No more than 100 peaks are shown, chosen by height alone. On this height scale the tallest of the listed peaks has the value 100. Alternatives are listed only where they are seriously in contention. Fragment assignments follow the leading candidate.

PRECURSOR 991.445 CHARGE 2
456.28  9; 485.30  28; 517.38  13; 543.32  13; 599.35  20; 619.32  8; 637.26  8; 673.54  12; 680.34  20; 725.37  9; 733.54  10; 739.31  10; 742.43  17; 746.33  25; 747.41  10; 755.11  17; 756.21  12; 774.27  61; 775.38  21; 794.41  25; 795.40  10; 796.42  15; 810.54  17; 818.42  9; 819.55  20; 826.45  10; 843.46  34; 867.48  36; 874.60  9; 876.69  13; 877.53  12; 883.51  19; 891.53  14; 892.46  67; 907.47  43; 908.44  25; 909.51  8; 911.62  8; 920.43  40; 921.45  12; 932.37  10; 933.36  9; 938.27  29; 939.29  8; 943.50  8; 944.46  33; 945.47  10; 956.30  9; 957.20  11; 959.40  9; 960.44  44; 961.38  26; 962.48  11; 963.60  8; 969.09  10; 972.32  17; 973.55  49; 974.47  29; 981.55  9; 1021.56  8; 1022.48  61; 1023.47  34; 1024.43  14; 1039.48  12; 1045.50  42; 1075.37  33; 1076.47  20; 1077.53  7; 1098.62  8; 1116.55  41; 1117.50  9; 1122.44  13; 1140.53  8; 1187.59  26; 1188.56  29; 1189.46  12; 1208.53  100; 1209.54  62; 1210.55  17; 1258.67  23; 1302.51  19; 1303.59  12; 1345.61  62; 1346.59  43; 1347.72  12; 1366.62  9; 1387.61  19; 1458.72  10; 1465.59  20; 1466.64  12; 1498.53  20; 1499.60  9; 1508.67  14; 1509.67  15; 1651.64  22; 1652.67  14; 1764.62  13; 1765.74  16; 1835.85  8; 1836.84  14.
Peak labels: 517.38 (y5), 680.34 (y6 +Y), 794.41 (y7 +N), 907.47 (y8 +L), 1022.48 (y9 +D), 1208.53 (y10 +W), 1345.61 (y11 +H), 673.54 (y11^2+), 1508.67 (y12 +Y), 819.55 (y13^2+ +E), 920.43 (y15^2+ +SD), 637.26 (b6), 774.27 (b7 +H), 960.44 (b8 +W), 1075.37 (b9 +D), 1188.56 (b10 +L), 1302.51 (b11 +N), 1465.59 (b12 +Y), 1651.64 (b14 +GE), 1764.62 (b15 +I), 1835.85 (b16 +A), 911.62 (y15-18^2+), 619.32 (b6-18), 746.33 (a7), 932.37 (a8), 775.38 (b7 isotope), 795.40 (y7 isotope), 908.44 (y8 isotope), 961.38 (b8 isotope), 1023.47 (y9 isotope), 1076.47 (b9 isotope), 1189.46 (b10 isotope), 1209.54 (y10 isotope), 1303.59 (b11 isotope), 1346.59 (y11 isotope), 1466.64 (b12 isotope), 1509.67 (y12 isotope), 1652.67 (b14 isotope), 1765.74 (b15 isotope)
Proposed peptide: AASDEYHWDLNYGEIAK, probability 0.99
Elemental formula: C89H124N22O30; Monoisotopic mass: 1980.8854 Da; Backbone bonds with an ion: 13 of 16; Precursor neutral mass: 1980.875 Da

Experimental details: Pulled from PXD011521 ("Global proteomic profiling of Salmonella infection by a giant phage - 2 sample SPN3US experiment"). The protein sample was treated with trypsin for digestion. The instrument was LTQ Orbitrap Velos. Fragment m/z values are accurate only to about 0.5.